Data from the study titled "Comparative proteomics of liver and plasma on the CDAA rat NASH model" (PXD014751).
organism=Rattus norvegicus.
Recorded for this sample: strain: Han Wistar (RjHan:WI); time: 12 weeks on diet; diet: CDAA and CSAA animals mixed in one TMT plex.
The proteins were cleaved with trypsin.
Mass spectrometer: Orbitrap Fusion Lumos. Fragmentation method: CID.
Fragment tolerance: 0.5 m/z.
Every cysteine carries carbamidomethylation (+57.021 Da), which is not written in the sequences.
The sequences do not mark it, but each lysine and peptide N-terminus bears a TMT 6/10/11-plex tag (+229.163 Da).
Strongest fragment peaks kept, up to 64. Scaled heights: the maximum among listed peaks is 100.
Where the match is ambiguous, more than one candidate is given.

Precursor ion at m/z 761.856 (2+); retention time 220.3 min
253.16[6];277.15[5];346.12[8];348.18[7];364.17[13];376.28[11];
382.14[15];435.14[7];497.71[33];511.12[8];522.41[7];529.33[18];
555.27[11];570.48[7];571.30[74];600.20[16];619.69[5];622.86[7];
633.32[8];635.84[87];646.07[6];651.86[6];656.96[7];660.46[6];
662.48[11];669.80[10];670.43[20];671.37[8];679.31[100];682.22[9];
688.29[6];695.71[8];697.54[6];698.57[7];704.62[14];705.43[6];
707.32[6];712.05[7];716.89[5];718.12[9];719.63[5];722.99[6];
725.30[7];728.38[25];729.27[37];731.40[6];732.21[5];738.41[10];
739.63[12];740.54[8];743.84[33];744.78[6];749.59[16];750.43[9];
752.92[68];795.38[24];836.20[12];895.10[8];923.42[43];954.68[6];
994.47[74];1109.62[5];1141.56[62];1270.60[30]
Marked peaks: y2+ +SF at 253.16 | y3+ +E at 382.14 | y4+ +F at 529.33 | y5+ +A at 600.20 | y6+ +Q at 728.38 | b2+ +EY at 522.41 | b3+ +C at 682.22 | b4+ +I at 795.38 | b5+ +Q at 923.42 | b6+ +A at 994.47 | b7+ +F at 1141.56 | b8+ +E at 1270.60 | y3-H2O+ at 364.17 | y4-H2O+ at 511.12 | precursor-H2O++ at 752.92
Interpretation: EYCIQAFESF
Probability correct: 99%
Modified residues: only the fixed ones
Formula: C67[13C]4H100N13[15N]O21S
Protein match: Cullin-associated NEDD8-dissociated protein 1 (Cand1, P97536)
Location: 273-282
Organism: Rattus norvegicus
Observed mass: 1521.697 Da
Specificity: one end was not made by the enzyme
Residues the ladder does not order: E1-Y2, S9-F10